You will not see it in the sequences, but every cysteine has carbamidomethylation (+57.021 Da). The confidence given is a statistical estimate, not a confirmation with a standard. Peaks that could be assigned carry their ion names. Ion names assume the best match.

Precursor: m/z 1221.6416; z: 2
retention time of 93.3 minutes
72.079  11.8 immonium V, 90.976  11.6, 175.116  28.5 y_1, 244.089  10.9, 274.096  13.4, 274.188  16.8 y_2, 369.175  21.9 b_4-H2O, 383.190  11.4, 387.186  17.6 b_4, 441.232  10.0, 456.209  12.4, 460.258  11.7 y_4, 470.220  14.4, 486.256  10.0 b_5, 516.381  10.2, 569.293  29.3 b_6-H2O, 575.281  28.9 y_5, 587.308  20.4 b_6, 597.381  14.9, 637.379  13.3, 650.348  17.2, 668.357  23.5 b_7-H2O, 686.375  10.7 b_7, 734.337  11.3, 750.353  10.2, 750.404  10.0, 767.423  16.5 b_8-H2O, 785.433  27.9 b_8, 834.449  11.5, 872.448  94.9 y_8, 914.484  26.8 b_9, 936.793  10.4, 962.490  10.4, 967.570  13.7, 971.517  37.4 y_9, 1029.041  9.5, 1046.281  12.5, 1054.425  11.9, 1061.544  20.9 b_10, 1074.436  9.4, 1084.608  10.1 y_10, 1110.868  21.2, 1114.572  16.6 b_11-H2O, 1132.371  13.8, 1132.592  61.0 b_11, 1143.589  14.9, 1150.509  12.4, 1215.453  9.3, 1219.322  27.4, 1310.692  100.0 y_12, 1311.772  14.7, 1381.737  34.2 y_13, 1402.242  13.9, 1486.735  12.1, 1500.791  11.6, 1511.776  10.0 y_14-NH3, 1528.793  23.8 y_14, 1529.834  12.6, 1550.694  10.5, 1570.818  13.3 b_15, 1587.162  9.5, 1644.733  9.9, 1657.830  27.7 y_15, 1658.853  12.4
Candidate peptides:
1. LGSEVTVVEFAPEIVPSLDGEVR (99%)
Elemental formula: C109H176N26O37
Error: -0.1 ppm
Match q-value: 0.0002
Observed mass: 2441.269 Da

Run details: The sample derives from Morus alba. Experimental condition: material: suspension culture cells; extract: total protein, phenol extraction, tryptic digest. Peptides were generated by digestion with trypsin. For these measurements the instrument was 6550 iFunnel Q-TOF LC/MS and fragmentation was done by CID.